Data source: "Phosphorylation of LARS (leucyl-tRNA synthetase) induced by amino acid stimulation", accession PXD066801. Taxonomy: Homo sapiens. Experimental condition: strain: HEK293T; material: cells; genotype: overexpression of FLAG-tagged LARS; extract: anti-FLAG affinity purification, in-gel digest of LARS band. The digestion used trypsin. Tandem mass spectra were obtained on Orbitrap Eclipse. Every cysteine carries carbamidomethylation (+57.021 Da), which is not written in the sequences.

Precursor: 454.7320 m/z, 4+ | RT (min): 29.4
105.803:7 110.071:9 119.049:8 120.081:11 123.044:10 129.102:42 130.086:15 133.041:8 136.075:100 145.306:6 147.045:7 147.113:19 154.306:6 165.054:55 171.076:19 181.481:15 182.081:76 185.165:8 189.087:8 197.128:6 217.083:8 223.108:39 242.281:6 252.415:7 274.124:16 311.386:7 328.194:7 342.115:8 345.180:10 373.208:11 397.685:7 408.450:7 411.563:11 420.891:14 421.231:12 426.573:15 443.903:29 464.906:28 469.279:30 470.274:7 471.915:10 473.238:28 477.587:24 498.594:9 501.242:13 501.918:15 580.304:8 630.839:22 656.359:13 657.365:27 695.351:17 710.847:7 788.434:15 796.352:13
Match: TDKQPLQKPSHCTIY
Est. probability: 0.99
Alternatives: none
Modified residues: only the fixed ones
Elemental formula: C79H126N22O25S
Calculated mass: 1814.8985 Da
Precursor error: +0.2 ppm
Cleavages seen: 7 of 14
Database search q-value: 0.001
Peptide ends: one end was not made by the enzyme
Residues the ladder does not order: T1-D2, P5-K8, P9-H11, T13-I14
Fragment annotation:
105.803 7 ?
110.071 9 immonium H
119.049 8 ?
120.081 11 ?
123.044 10 ?
129.102 42 ?
130.086 15 ?
133.041 8 ?
136.075 100 immonium Y
145.306 6 ?
147.045 7 ?
147.113 19 ?
154.306 6 ?
165.054 55 ?
171.076 19 ?
181.481 15 ?
182.081 76 y(1)
185.165 8 ?
189.087 8 a(2)
197.128 6 ?
217.083 8 b(2)
223.108 39 ?
242.281 6 ?
252.415 7 ?
274.124 16 ?
311.386 7 ?
328.194 7 ?
342.115 8 ?
345.180 10 b(3)
373.208 11 ?
397.685 7 ?
408.450 7 ?
411.563 11 ?
420.891 14 b(11)+++
421.231 12 ?
426.573 15 ?
443.903 29 ?
464.906 28 ?
469.279 30 ?
470.274 7 b(8)++
471.915 10 ?
473.238 28 b(4)
477.587 24 ?
498.594 9 ?
501.242 13 ?
501.918 15 ?
580.304 8 ?
630.839 22 b(11)++
656.359 13 ?
657.365 27 ?
695.351 17 ?
710.847 7 b(12)++
788.434 15 ?
796.352 13 ?